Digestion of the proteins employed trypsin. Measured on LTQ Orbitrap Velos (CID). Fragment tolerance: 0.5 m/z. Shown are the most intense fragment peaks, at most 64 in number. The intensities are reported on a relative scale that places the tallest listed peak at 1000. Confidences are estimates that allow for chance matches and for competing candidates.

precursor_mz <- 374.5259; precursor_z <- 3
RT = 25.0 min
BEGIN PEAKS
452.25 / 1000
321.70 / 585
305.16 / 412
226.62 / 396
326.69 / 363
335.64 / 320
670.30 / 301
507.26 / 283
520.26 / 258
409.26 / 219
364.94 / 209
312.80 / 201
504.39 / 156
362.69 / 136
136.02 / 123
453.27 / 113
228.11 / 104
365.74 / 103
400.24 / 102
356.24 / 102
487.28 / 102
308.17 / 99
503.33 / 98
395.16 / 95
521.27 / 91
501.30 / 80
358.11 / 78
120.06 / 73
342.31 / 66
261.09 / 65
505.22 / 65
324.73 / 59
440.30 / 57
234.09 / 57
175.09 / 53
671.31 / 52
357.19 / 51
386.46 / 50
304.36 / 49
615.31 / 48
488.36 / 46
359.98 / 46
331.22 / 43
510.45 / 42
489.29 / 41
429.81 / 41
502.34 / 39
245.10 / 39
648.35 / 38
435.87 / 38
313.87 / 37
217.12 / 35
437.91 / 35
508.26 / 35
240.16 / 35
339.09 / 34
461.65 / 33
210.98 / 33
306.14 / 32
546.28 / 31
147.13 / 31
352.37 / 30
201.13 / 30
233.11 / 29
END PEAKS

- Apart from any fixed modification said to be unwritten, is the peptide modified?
  No.

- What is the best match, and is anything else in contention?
  NKYTYFASK
Confidence in the match: 99%

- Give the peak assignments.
    120.06 imm. F
  136.02 imm. Y
  147.13 y(1)+
  226.62 y(4)++
  234.09 y(2)+
  305.16 y(3)+
  308.17 y(5)++
  326.69 b(5)-H2O++
  335.64 b(5)++
  400.24 b(6)-H2O++
  409.26 b(6)++
  440.30 y(7)++
  452.25 y(4)+
  453.27 y(4)+ 13C
  504.39 y(8)++
  507.26 b(4)+
  508.26 b(4)+ 13C
  615.31 y(5)+
  670.30 b(5)+
  671.31 b(5)+ 13C